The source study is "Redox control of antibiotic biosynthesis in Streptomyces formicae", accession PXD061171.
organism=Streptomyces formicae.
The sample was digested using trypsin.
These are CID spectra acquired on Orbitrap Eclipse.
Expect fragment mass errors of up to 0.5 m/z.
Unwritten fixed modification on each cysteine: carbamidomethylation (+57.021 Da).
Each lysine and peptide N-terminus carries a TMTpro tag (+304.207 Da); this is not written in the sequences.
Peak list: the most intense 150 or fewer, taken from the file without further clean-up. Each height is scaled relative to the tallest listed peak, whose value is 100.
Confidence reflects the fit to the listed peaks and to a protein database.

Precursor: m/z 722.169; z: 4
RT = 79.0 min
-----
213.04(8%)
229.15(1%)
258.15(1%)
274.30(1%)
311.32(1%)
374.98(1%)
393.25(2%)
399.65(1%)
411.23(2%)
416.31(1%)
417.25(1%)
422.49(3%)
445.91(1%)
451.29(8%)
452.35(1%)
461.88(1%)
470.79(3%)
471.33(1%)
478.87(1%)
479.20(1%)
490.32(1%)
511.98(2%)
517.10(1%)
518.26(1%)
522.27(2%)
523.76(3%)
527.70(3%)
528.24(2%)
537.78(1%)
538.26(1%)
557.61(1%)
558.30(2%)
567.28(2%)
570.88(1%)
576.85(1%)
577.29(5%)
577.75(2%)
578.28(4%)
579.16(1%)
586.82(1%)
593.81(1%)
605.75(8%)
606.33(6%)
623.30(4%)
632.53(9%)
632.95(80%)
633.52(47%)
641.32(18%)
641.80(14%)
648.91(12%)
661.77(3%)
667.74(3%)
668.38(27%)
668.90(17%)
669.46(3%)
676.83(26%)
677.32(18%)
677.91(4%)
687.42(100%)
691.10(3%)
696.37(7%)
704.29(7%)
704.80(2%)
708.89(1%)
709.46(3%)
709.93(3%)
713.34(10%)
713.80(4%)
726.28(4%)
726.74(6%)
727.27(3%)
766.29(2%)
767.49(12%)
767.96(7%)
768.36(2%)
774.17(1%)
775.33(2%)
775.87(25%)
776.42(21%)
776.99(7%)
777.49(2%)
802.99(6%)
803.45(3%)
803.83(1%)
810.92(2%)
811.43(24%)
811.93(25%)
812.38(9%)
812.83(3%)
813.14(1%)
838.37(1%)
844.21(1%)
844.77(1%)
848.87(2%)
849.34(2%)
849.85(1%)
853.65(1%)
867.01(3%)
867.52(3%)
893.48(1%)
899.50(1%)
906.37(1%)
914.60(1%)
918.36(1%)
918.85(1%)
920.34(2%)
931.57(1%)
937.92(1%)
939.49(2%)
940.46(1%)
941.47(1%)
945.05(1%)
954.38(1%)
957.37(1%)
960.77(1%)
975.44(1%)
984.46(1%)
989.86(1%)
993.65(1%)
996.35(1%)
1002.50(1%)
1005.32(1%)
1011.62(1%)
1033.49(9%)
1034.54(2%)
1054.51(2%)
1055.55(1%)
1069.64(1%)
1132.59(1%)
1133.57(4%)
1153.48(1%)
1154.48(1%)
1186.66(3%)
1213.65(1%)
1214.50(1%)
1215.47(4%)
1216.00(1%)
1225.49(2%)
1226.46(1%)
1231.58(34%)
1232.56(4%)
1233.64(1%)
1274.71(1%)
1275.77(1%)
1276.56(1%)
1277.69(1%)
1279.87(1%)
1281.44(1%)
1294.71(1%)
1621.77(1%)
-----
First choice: EDINYDVGAAVVAPLNGKK
Match confidence: 99%
Explained intensity: 20% | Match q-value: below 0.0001 | Stretches of unproven order: E1-N4, Y5-V7, G8-A9, P14-K18
Peak annotations: 451.29 [y(1)] | 767.49 [y(9)^2] | 867.01 [y(12)^2] | 704.29 [y(15)^3] | 776.42 [b(4)] | 641.32 [b(9)^2] | 676.83 [b(10)^2] | 726.28 [b(11)^2] | 775.87 [b(12)^2] | 811.43 [b(13)^2] | 632.53 [b(9)-H2O^2] | 452.35 [y(1)+i]